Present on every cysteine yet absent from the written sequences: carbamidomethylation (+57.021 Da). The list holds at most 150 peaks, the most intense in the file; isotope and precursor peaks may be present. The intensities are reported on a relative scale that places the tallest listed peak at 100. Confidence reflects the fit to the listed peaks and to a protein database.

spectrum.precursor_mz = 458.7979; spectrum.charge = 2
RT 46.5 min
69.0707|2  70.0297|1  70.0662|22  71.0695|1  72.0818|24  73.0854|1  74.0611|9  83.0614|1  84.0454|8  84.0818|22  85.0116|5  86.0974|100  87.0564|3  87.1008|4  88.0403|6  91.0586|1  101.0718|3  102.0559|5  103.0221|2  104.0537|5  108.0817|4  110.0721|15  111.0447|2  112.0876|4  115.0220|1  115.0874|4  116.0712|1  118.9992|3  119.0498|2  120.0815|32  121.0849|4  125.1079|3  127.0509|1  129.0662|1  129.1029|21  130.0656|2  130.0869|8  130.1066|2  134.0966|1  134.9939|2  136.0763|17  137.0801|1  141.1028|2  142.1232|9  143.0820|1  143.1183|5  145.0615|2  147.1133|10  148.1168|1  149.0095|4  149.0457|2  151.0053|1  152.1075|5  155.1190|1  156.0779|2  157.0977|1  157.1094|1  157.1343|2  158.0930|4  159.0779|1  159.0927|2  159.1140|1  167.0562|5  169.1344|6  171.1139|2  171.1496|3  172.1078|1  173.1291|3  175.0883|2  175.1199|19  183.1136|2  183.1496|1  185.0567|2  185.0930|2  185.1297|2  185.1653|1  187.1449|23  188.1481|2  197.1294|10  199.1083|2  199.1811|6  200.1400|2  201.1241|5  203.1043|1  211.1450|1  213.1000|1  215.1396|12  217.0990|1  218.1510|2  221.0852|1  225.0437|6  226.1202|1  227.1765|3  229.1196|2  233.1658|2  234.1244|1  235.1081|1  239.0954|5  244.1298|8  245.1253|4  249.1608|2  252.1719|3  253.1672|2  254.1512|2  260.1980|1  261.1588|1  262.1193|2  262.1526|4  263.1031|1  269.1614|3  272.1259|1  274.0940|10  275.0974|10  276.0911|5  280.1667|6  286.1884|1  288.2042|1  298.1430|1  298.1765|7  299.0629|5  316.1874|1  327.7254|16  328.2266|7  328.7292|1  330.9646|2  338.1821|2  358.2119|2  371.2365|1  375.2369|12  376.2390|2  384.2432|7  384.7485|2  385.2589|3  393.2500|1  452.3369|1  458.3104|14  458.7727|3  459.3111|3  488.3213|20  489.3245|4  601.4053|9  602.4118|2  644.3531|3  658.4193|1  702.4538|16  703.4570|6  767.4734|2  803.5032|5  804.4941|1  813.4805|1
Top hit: LTTLIISR
Probability: 0.99
Modified residues: none
Formula: C41H77N11O12
Theoretical neutral mass: 915.5753 Da
Mass error: +6.5 ppm
Intensity explained: 37%
Order not fixed by the main ion series: none
Fragment matches: 74.0611 is imm(T); 86.0974 is imm(L/I); 87.1008 is imm(L/I) isotope; 112.0876 is imm(R-NH3); 157.1094 is y1-H2O; 158.0930 is y1-NH3; 175.1199 is y1; 187.1449 is a2; 188.1481 is a2 isotope; 197.1294 is b2-H2O; 215.1396 is b2; 245.1253 is y2-NH3; 262.1526 is y2; 298.1765 is b3-H2O; 316.1874 is b3; 328.2266 is int TLI; 358.2119 is y3-NH3; 375.2369 is y3; 376.2390 is y3 isotope; 393.2500 is y7-H2O++; 488.3213 is y4; 489.3245 is y4 isotope; 601.4053 is y5; 602.4118 is y5 isotope; 702.4538 is y6; 703.4570 is y6 isotope; 803.5032 is y7

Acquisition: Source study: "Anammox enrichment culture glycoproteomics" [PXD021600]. The study's record names Candidatus Kuenenia stuttgartensis and Candidatus Brocadia sapporoensis. The study characterises the surface-layer protein glycosylation of anammox bacteria, mainly Ca. Kuenenia stuttgartiensis, using a new untargeted glycoproteomics approach that bins glycan masses from high-resolution shotgun proteomics data. Enrichment culture biomass and a gel-isolated putative surface-layer protein of Ca. Brocadia sapporoensis were analysed. Recorded for this sample: material: enrichment culture biomass. Proteolysis: trypsin. MS/MS on Q Exactive, fragmentation by HCD.